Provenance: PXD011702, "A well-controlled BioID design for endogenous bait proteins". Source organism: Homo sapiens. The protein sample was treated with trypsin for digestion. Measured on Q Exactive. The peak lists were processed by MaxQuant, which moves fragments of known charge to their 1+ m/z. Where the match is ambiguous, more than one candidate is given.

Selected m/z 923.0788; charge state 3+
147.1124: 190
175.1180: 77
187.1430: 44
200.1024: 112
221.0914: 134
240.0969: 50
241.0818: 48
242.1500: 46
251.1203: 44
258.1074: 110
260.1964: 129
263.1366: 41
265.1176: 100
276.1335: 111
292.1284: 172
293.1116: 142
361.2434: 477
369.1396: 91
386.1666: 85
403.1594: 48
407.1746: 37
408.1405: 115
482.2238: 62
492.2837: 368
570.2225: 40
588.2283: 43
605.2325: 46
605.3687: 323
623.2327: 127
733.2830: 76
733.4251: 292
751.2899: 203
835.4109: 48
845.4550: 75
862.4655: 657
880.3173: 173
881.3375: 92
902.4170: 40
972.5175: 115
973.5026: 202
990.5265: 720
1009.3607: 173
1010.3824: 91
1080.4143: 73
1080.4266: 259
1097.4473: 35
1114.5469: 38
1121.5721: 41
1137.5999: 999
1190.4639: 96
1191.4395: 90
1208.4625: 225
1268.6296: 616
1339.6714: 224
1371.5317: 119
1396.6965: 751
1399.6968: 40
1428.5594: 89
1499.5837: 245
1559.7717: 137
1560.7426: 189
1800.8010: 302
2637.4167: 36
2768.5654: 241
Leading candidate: YEDSQQEEAQYGAMFQEQLMTLK, confident
PTMs: none
Molecular formula: C119H179N29O43S2
Calculated mass: 2766.2153 Da
Precursor mass error: -0.3 ppm
Explained intensity: 82%
Backbone bonds with an ion: 20 of 22
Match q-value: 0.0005
Organism: Homo sapiens
Neutral mass: 2766.215 Da
Order not fixed by the main ion series: Y1-E2, S4-Q5
Labelled peaks: 147.1124 y1+; 200.1024 int. AQ; 221.0914 int. YG; 240.0969 int. QE-H2O; 242.1500 int. QL; 258.1074 int. QE; 260.1964 y2+; 265.1176 a2+; 276.1335 int. FQ; 292.1284 int. QY; 293.1116 b2+; 361.2434 y3+; 386.1666 int. QQE; 407.1746 int. MFQ; 408.1405 b3+; 492.2837 y4+; 605.3687 y5+; 623.2327 b5+; 733.2830 b6-H2O+; 733.4251 y6+; 751.2899 b6+; 835.4109 y14-H2O++; 845.4550 y7-NH3+; 862.4655 y7+; 880.3173 b7+; 972.5175 y8-H2O+; 973.5026 y8-NH3+; 990.5265 y8+; 1009.3607 b8+; 1080.4143 b9+; 1137.5999 y9+; 1190.4639 b10-H2O+; 1191.4395 b10-NH3+; 1208.4625 b10+; 1268.6296 y10+; 1339.6714 y11+; 1371.5317 b11+; 1396.6965 y12+; 1428.5594 b12+; 1499.5837 b13+; 1559.7717 y13+